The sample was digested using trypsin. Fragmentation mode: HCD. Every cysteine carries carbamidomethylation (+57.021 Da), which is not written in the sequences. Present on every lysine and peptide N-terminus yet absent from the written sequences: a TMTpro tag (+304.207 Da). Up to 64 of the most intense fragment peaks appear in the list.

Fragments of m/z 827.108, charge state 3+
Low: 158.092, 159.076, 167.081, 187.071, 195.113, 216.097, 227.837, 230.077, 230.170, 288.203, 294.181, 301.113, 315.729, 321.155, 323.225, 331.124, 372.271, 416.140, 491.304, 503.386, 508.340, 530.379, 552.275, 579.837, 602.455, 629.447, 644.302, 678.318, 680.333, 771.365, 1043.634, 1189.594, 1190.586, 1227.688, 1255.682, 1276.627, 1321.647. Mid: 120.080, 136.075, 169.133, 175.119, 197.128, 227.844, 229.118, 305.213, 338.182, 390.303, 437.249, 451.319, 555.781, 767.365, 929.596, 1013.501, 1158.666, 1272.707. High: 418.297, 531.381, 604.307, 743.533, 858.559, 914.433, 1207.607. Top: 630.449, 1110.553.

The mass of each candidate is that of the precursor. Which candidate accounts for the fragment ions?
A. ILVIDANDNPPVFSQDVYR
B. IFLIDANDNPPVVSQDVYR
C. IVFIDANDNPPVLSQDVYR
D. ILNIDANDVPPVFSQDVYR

A - ILVIDANDNPPVFSQDVYR. Matched b and y ions: 22 for A, 7 for B, 7 for C and 15 for D.

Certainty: very strong, 99%
Assigned peaks: y1 = 175.119; y2 = 338.182; y3 = 437.249; y4 = 552.275; y5 = 680.333; y6 = 767.365; y7 = 914.433; y8 = 1013.501; y9 = 1110.553; y9^2 = 555.781; y10 = 1207.607; y10^2 = 604.307; y11 = 1321.647; b1 = 418.297; b2 = 531.381; b3 = 630.449; b4 = 743.533; b5 = 858.559; b6 = 929.596; b7 = 1043.634; b8 = 1158.666; b9 = 1272.707; y1-NH3 = 158.092; y2-NH3 = 321.155; y10-H2O = 1189.594; y10-NH3 = 1190.586; b9-NH3 = 1255.682; a1 = 390.303; a2 = 503.386; a3 = 602.455; int DA-CO = 159.076; int PV-CO = 169.133; int DA = 187.071; int PP = 195.113; int PV = 197.128; int SQ = 216.097; int ID = 229.118; int ND = 230.077; int PPV = 294.181; int DAN = 301.113; int SQD = 331.124; int DAND = 416.140; immonium F = 120.080; immonium Y = 136.075; intact tag = 305.213